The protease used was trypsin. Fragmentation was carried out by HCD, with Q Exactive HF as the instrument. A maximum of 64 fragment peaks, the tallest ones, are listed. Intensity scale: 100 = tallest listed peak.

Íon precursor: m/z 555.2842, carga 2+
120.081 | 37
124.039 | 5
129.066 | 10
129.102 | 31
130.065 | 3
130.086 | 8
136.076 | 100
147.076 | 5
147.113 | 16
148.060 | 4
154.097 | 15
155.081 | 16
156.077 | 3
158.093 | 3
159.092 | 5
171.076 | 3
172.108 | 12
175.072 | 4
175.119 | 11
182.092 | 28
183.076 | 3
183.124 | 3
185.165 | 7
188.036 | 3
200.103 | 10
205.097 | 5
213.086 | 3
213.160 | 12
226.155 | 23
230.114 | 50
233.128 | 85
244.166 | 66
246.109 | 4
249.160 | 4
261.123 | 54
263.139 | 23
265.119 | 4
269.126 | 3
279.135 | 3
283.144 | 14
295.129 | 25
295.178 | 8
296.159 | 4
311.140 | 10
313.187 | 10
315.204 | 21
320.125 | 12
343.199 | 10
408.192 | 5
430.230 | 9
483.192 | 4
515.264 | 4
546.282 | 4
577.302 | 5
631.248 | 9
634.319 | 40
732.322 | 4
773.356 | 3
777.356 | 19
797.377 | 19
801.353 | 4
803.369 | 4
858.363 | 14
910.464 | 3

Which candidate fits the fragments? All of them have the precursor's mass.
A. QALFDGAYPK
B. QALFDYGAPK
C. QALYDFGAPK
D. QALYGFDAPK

D, sequence QALYGFDAPK. b and y ions that find a matching peak: 6 for A, 7 for B, 8 for C and 10 for D.

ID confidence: 99%
Fragment annotation: y1 at 147.113, y2 at 244.166, y3 at 315.204, y4 at 430.230, y5 at 577.302, y6 at 634.319, y7 at 797.377, y8 at 910.464, b2 at 200.103, b3 at 313.187, y1-H2O at 129.102, y1-NH3 at 130.086, y2-H2O at 226.155, b2-H2O at 182.092, b2-NH3 at 183.076, b3-H2O at 295.178, b3-NH3 at 296.159, b5-H2O at 515.264, b7-H2O at 777.356, a2 at 172.108, p-H2O++ at 546.282, internal GF at 205.097, internal GFD at 320.125, immonium F at 120.081, immonium Y at 136.076